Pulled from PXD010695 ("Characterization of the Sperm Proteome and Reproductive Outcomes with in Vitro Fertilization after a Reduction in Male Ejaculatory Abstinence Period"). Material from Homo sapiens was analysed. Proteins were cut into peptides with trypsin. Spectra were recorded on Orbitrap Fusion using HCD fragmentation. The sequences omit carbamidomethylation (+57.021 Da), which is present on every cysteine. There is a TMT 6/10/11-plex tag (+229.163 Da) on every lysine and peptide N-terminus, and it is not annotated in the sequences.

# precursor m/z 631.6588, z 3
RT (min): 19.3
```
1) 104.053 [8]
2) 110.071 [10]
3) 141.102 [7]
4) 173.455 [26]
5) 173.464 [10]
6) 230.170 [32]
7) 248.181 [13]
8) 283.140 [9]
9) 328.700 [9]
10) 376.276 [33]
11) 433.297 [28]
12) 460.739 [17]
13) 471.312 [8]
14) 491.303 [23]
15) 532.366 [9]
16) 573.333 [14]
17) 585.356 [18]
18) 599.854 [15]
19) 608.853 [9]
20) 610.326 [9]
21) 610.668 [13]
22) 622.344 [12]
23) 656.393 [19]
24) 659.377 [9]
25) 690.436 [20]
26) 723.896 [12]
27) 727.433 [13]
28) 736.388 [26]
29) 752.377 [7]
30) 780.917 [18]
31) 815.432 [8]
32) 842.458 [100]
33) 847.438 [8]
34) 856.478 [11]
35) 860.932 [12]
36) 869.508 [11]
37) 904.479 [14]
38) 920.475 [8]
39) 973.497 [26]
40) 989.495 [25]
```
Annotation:
y1 376.276
y2 491.303
y3 622.344
y4 736.388
y6 904.479
b2 471.312
b3 585.356
b4 656.393
b5 727.433
b6 842.458
b7 989.495
precursor-CH4SO 3+ 610.326
PAN internal 283.140
M immonium 104.053
intact tag 230.170
Ranked matches:
#1 LQNAADM(+15.99)PANMDK (75%)
#2 LQNAADMPANM(+15.99)DK (20%)
The site of the modification is ambiguous.